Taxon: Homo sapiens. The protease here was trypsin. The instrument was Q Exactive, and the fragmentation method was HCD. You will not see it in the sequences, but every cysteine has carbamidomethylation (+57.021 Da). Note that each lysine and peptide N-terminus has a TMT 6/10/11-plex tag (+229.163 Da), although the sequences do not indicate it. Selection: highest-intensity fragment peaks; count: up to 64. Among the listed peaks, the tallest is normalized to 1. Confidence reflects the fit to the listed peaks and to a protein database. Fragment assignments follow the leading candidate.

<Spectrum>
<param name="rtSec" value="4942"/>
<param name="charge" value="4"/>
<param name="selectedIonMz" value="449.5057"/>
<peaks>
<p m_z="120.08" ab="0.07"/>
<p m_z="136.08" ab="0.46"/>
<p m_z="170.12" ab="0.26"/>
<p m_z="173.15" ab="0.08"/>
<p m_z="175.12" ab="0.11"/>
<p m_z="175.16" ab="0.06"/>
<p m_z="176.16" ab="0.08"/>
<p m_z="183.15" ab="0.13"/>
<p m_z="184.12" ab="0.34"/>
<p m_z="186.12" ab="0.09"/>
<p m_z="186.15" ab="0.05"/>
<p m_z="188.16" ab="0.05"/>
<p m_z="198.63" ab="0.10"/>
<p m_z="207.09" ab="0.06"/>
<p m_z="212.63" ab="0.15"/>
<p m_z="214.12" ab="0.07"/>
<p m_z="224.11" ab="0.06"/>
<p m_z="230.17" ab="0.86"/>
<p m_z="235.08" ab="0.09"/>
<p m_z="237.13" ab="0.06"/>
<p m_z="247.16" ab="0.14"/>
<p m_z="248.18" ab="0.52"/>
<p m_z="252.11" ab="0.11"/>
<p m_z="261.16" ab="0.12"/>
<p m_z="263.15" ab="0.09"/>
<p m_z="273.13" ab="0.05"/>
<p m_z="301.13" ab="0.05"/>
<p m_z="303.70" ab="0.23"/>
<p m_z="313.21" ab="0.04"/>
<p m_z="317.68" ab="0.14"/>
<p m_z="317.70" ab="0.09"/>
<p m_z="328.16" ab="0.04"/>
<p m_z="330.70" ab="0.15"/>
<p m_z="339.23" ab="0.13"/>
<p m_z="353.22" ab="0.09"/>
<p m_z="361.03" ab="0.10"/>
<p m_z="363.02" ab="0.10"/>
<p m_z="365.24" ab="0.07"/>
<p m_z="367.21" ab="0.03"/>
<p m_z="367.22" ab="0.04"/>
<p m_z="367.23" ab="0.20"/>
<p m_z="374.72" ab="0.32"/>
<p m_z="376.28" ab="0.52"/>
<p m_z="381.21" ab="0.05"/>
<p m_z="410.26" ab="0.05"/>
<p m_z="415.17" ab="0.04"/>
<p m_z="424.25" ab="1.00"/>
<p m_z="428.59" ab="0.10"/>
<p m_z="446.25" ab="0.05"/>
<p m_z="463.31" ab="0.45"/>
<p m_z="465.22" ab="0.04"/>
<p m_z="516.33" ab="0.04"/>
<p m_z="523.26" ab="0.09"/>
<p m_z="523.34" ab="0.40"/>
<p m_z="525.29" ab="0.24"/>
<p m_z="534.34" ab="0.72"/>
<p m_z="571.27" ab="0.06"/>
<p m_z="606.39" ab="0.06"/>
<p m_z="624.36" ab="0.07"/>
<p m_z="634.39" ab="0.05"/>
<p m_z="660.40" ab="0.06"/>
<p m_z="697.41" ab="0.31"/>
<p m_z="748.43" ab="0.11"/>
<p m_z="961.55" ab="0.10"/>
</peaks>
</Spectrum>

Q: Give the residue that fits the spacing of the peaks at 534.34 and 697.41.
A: A gap of 163.07 fits tyrosine (Y), residue mass 163.06.

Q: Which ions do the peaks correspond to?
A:
376.28	y1 +K
463.31	y2 +S
534.34	y3 +A
697.41	y4 +Y
367.23	b1 +H
184.12	b1++
424.25	b2 +G
212.63	b2++
261.16	b3++ +P
634.39	b4 +I
317.70	b4++
748.43	b5 +N
374.72	b5++
961.55	b7 +VN
516.33	y3-H2O
339.23	a1
606.39	a4
186.12	int(NV-CO)
214.12	int(NV)
224.11	int(NH-CO)
252.11	int(NH)
273.13	int(HY-CO)
301.13	int(HY)
328.16	int(NVN)
415.17	int(NHY)
465.22	int(NVNH)
136.08	immonium Y
230.17	cleaved tag

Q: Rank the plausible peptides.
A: HGPINVNHYASK (confident)

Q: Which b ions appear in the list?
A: b1, b2, b3, b4, b5 and b7.

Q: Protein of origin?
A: Ninjurin-1 (NINJ1, Q92982), residues 33 to 44.